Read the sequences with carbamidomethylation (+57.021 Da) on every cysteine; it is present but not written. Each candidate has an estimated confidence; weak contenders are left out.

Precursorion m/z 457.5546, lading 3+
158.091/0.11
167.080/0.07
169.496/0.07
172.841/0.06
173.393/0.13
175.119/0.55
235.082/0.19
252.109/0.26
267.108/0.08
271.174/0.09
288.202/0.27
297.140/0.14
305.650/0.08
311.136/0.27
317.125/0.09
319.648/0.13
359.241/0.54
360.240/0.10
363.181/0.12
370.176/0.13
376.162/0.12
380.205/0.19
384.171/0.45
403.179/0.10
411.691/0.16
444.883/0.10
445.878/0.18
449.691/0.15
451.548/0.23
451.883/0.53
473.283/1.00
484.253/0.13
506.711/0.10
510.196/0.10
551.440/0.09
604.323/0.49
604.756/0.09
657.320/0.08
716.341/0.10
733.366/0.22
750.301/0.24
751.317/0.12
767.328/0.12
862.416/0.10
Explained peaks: y1-NH3+ 158.091; y1+ 175.119; internal NH 252.109; internal HE 267.108; y2-NH3+ 271.174; y2+ 288.202; b5-NH3++ 311.136; internal MNA 317.125; b5++ 319.648; y3+ 359.241; b3-NH3+ 363.181; b3+ 380.205; b6++ 384.171; b7++ 449.691; precursor-H2O+++ 451.548; precursor-NH3+++ 451.883; y4+ 473.283; b8++ 506.711; internal NHEE 510.196; y5+ 604.323; y6-NH3+ 716.341; y6+ 733.366; b6-NH3+ 750.301; b6+ 767.328; y7+ 862.416
Possible identities:
  KNHEEEMNALR: very high
Chemical formula: C55H91N19O20S
Calculated mass: 1369.6408 Da
Error: +0.8 ppm
Bond coverage: 8 of 10
Order taken from the database: K1-H3

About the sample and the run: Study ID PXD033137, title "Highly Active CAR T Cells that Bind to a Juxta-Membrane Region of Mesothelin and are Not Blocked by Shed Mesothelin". The sample analysed here came from Homo sapiens. The study maps the protease cleavage sites that release shed mesothelin (MSLN) from cells, to support an antibody and CAR T cells that bind the juxta-membrane region. Shed MSLN was immunoaffinity-purified from patient ascites, fractionated and trypsin-digested to identify its C-terminal ends by LC-MS. Cleavage enzyme: trypsin. Instrument of acquisition: Orbitrap Fusion.